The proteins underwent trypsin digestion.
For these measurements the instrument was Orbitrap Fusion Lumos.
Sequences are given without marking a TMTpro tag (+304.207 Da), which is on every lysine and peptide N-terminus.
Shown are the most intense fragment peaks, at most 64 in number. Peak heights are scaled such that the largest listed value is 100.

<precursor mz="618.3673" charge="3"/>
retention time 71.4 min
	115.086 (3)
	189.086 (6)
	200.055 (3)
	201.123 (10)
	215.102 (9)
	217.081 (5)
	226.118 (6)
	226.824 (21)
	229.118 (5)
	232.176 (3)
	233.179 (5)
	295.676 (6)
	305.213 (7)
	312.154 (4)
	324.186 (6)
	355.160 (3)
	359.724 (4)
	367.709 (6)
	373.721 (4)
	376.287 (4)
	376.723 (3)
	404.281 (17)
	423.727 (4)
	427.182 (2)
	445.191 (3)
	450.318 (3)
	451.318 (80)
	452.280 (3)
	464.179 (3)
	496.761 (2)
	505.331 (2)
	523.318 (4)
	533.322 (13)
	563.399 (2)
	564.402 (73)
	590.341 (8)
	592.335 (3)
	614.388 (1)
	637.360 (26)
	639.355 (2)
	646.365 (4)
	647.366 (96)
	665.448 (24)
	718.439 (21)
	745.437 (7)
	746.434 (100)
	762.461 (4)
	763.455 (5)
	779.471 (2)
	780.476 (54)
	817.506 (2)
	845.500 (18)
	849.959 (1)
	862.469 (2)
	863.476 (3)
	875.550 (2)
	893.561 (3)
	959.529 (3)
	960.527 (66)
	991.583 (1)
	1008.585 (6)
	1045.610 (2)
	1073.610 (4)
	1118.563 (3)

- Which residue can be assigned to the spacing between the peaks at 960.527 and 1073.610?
  With a residue mass of 113.084, leucine or isoleucine (L/I) matches the gap of 113.083.

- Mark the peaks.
  451.32 y1 +K, 564.40 y2 +L, 665.45 y3 +T, 780.48 y4 +N[+0.9840], 893.56 y5 +L, 1008.59 y6 +D, 404.28 b1 +V, 533.32 b2 +E, 590.34 b3 +G, 647.37 b4 +G, 746.43 b5 +V, 845.50 b6 +V, 960.53 b7 +D, 1073.61 b8 +L, 762.46 y4-H2O, 763.46 y4-NH3, 875.55 y5-H2O, 376.29 a1, 505.33 a2, 718.44 a5, 817.51 a6, 1045.61 a8, 189.09 internal N[+0.9840]T-CO, 201.12 internal DL-CO, 215.10 internal VD, 217.08 internal N[+0.9840]T, 229.12 internal DL, 445.19 internal DLN[+0.9840]T, 305.21 intact tag

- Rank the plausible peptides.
    VEGGVVDLN[+0.9840]TLK, confident, 99%